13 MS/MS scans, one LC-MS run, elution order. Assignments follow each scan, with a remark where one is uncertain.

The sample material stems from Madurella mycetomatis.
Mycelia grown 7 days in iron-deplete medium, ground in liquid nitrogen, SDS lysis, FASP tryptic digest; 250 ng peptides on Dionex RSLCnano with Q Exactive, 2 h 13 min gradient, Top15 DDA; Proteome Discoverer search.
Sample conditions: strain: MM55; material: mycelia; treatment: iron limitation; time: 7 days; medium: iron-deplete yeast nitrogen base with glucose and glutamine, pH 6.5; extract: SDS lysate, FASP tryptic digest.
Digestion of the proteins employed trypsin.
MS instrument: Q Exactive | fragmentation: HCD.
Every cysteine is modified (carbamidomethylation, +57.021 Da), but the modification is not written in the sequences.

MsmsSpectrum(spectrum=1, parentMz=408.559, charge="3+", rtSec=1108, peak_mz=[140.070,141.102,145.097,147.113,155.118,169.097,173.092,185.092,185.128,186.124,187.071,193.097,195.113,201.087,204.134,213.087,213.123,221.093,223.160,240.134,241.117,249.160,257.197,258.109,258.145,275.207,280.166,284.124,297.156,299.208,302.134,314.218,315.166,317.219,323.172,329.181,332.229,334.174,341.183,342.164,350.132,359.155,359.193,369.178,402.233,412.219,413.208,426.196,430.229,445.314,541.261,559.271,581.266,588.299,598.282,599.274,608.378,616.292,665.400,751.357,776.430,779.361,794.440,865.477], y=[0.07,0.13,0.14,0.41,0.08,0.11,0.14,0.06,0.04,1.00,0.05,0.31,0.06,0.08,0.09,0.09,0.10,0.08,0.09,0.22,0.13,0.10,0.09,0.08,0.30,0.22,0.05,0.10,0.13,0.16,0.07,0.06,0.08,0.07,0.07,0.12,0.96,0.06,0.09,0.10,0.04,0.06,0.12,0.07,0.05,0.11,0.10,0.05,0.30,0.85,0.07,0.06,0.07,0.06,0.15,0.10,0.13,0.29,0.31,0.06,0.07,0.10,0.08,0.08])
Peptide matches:
1. GYLSLLGTSQGK [less likely]
Identified fragments: y1 (147.113), y2 (204.134), y8^2 (402.233), b2 (221.093), b3 (334.174), y2-H2O (186.124), y3-NH3 (315.166), a2 (193.097)

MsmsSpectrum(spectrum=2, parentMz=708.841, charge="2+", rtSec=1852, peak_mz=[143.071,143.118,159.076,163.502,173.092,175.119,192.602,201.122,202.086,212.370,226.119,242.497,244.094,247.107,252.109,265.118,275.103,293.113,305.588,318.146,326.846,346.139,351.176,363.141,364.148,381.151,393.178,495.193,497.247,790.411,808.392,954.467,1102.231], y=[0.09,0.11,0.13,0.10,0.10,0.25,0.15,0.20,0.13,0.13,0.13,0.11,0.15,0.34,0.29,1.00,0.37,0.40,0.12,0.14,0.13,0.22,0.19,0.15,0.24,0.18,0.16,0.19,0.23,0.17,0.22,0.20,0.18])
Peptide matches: none found

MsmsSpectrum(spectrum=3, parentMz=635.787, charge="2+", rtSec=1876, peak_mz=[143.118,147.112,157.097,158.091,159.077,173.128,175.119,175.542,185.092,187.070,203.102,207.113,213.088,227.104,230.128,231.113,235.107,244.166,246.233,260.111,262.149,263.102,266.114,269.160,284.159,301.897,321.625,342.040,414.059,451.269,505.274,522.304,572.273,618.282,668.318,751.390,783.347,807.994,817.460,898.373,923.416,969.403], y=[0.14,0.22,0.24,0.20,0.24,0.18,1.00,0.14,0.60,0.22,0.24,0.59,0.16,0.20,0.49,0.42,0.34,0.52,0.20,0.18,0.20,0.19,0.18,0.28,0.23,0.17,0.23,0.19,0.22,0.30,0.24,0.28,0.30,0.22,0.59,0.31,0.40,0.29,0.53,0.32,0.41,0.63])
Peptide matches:
1. TTVADDGSMAFR [highly likely]
Mods: none | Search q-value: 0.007 | Protein's organism: Madurella mycetomatis | Residues the ladder does not order: G7-F11
Identified fragments: y1 (175.119), y6 (668.318), y7 (783.347), y8 (898.373), y9 (969.403), b2 (203.102), y1-NH3 (158.091), b2-H2O (185.092), b3-H2O (284.159)

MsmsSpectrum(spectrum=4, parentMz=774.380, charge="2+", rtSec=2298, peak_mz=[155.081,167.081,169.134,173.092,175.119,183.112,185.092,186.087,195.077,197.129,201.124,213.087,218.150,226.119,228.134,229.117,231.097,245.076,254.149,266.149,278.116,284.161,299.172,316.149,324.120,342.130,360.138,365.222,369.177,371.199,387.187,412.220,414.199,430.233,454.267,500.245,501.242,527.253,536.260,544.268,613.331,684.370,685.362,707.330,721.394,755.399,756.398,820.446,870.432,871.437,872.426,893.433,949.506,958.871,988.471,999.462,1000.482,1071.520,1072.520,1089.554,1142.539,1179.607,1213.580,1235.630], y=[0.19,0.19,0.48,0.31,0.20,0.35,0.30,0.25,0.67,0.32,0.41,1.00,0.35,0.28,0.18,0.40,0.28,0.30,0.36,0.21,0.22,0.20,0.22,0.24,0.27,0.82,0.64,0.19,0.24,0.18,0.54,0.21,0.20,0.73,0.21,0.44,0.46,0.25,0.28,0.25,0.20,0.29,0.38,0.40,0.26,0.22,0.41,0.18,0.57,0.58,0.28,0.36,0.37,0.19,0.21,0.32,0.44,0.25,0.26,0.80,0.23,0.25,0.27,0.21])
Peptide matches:
1. ETEVPVSVYNPDAK [almost certain]
Mods: none | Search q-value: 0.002 | Protein's organism: Madurella mycetomatis | Residues the ladder does not order: E1-T2, P5-V6, S7-V8, P11-D12, A13-K14
Identified fragments: y2 (218.150), y4 (430.233), y5 (544.268), y6 (707.330), y8 (893.433), y10 (1089.554), b2 (231.097), b3 (360.138), y2-NH3 (201.124), y3-NH3 (316.149), y4-H2O (412.220), y5-NH3 (527.253), y10-NH3 (1072.520), b2-H2O (213.087), b3-H2O (342.130), int(PVS-H2O) (266.149), int(PVS) (284.161)

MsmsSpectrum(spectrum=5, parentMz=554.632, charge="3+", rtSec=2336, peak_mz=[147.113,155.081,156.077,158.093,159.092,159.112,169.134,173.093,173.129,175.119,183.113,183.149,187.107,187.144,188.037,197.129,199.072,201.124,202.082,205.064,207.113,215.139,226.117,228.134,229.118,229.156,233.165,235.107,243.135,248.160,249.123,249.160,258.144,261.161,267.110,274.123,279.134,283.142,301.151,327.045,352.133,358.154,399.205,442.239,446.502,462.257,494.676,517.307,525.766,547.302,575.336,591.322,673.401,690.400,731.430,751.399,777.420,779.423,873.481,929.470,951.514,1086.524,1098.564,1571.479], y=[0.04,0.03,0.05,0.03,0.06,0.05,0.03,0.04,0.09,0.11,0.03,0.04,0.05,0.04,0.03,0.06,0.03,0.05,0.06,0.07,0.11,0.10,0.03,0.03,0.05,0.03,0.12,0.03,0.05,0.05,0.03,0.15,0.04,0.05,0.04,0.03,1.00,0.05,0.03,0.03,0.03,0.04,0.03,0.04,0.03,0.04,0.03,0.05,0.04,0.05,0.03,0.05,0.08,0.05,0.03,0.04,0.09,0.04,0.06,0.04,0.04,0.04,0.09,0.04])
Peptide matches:
1. IEDVKQMSGVIDVTK [more likely than not]
Identified fragments: y1 (147.113), y2 (248.160), y4 (462.257), y5 (575.336), y7 (731.430), b2 (243.135), b3 (358.154), a2 (215.139)

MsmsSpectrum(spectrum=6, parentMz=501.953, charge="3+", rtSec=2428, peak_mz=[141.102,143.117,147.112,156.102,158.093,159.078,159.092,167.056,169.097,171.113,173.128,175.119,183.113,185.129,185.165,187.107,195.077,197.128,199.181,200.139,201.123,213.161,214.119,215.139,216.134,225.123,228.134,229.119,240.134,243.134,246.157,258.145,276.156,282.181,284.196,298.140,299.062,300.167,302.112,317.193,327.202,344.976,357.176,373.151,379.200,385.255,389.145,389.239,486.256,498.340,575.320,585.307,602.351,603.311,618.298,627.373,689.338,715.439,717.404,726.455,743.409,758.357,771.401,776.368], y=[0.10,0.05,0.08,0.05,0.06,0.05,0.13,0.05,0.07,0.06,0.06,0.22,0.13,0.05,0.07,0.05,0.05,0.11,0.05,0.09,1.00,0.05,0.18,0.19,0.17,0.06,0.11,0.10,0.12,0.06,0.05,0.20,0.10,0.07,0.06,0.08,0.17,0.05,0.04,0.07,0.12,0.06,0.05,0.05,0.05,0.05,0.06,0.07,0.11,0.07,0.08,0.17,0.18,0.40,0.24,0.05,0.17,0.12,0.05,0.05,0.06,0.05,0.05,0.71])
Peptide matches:
1. ELSKYPALVNLEK [highly likely]
Mods: none | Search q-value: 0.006 | Protein's organism: Madurella mycetomatis | Residues the ladder does not order: E1-L2, S3-A7, V9-N10
Identified fragments: y1 (147.112), y2 (276.156), y3 (389.239), y5 (602.351), y6 (715.439), b2 (243.134), y2-H2O (258.145), y4-NH3 (486.256), b2-H2O (225.123), b5-H2O (603.311), b7-H2O (771.401), a2 (215.139), int(PAL) (282.181), int(ALV) (284.196), int(LVN) (327.202), int(NLE) (357.176), int(SKY) (379.200)
Probable co-eluting peptide: DLSADWAAR, charge 2, m/z 502.74; its peaks: y1 (175.119), b2 (229.119), y2 (246.157), y3 (317.193), y5 (618.298), y6 (689.338), y7 (776.368)

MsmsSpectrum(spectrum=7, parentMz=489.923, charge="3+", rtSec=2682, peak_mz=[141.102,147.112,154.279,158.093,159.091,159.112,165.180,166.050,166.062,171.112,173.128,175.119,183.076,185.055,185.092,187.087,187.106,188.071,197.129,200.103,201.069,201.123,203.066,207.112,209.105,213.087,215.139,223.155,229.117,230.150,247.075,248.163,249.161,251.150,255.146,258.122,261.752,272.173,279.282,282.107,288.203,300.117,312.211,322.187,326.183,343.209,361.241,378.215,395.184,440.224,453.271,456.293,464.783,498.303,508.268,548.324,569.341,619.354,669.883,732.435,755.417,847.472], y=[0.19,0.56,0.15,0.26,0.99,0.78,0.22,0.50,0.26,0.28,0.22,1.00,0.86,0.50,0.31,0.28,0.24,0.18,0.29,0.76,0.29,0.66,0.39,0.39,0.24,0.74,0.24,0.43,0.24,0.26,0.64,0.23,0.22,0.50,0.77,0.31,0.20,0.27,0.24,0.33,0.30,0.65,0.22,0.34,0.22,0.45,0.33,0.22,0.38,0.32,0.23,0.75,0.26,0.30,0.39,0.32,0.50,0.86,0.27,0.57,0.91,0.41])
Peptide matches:
1. AQTPDSIWAHLTK [highly likely]
Mods: none | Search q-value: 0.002 | Protein's organism: Madurella mycetomatis | Residues the ladder does not order: A1-Q2, T3-I7
Identified fragments: y1 (147.112), y2 (248.163), y3 (361.241), y4 (498.303), y5 (569.341), y6 (755.417), y6^2 (378.215), b2 (200.103), y2-H2O (230.150), b2-NH3 (183.076), int(PDS-H2O) (282.107), int(PDS) (300.117), int(AHL) (322.187), int(WAH) (395.184), int(IWAH) (508.268), immonium W (159.091)

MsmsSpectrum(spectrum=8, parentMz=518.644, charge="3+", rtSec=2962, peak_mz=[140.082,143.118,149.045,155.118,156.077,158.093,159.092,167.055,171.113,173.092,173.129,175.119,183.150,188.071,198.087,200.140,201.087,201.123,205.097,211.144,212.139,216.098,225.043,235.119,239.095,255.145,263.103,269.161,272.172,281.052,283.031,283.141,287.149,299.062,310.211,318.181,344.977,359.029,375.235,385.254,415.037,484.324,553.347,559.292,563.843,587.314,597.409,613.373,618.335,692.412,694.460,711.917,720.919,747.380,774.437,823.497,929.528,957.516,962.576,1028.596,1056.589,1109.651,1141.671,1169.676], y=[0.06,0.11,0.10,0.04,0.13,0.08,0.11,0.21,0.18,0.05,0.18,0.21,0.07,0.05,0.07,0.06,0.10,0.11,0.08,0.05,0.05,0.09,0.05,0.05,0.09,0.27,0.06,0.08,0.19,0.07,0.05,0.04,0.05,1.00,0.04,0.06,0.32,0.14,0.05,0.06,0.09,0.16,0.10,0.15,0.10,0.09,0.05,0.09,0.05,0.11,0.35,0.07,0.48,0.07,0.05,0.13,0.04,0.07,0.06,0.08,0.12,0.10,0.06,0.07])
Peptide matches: no reliable match

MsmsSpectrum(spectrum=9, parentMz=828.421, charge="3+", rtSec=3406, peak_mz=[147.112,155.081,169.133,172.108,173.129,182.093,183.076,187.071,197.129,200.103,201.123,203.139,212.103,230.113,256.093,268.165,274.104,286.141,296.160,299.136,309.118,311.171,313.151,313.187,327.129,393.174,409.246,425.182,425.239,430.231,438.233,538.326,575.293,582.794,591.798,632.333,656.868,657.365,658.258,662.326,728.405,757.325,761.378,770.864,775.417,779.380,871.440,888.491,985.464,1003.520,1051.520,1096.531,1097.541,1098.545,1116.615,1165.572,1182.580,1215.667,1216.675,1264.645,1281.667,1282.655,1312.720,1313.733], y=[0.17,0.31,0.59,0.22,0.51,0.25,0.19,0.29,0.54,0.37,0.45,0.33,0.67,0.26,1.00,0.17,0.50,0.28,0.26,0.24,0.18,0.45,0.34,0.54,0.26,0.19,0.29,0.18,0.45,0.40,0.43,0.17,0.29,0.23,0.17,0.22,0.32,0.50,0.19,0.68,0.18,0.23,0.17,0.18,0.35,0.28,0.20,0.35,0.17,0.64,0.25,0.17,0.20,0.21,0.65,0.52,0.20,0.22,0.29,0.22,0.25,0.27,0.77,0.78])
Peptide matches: unassigned
Seems to contain ions of: ADSAPVIDLLSHGYAK, charge 2, m/z 828.93; its peaks: y1 (147.112), b2 (187.071), b3 (274.104), y4 (438.233), y5 (575.293), y6 (662.326), y8 (888.491), y9 (1003.520), y11 (1215.667), y12 (1312.720)

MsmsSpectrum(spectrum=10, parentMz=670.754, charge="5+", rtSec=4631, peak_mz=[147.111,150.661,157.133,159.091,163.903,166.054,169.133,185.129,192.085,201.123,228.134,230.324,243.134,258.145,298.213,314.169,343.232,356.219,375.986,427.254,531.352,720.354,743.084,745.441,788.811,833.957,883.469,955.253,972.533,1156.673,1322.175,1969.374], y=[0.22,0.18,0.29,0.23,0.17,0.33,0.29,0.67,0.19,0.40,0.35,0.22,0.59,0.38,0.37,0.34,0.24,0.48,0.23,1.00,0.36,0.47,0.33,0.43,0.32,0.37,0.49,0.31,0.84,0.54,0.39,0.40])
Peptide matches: unknown

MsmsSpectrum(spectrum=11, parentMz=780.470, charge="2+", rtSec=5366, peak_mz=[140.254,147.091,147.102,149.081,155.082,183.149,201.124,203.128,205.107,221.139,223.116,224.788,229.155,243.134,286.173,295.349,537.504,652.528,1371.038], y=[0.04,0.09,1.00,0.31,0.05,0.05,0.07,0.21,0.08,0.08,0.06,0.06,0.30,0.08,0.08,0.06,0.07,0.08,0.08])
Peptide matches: unknown

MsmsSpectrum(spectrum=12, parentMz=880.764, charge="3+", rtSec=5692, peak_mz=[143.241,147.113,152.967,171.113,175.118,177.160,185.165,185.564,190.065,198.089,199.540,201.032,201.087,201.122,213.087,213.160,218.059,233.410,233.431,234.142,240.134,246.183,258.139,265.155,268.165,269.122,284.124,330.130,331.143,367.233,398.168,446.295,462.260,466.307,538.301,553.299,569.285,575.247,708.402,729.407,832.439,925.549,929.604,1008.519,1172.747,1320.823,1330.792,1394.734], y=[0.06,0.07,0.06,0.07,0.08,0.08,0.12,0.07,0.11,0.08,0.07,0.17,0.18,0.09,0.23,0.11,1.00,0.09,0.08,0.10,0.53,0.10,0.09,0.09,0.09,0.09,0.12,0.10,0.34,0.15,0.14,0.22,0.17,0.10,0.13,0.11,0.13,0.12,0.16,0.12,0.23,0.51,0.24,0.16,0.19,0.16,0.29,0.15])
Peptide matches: no confident match

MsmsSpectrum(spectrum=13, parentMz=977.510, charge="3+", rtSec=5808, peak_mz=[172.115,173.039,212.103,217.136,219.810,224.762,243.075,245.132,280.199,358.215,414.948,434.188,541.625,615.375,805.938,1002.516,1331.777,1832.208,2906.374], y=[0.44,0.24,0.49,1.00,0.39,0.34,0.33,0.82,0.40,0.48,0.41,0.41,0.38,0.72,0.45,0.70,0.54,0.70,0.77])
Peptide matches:
1. MILIDQDVPGAQEYVKDTIADLLQNK [about even]
Identified fragments: y5 (615.375), b2 (245.132), b3 (358.215), a2 (217.136)